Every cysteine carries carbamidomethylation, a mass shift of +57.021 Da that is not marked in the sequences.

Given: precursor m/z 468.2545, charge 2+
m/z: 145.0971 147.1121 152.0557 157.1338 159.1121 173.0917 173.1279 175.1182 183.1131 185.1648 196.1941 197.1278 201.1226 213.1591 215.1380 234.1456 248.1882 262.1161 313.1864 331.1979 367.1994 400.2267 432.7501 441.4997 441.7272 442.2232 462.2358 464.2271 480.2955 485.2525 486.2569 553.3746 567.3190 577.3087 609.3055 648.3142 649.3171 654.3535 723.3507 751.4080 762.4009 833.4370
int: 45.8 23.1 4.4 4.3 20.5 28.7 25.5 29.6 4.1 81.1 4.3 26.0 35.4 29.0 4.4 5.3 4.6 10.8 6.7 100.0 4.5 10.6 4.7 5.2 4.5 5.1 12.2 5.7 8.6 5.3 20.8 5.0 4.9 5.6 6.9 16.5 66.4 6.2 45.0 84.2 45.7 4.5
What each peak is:
147.1121 → y1 +K
234.1456 → y2 +S
331.1979 → y3 +P
462.2358 → y4 +M
609.3055 → y5 +F
723.3507 → y6 +N
213.1591 → b2 +VL
313.1864 → y3-H2O
185.1648 → a2
Leading candidate: VLNFMPSK - 99%
Mass error: -0.2 ppm; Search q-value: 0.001

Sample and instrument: Sample source (organism): Caenorhabditis elegans. The peptides come from proteins digested with trypsin. The experiment used Q Exactive as its mass spectrometer. These are deconvoluted peaks, so an ion of higher charge, the precursor included, can appear at its 1+ m/z.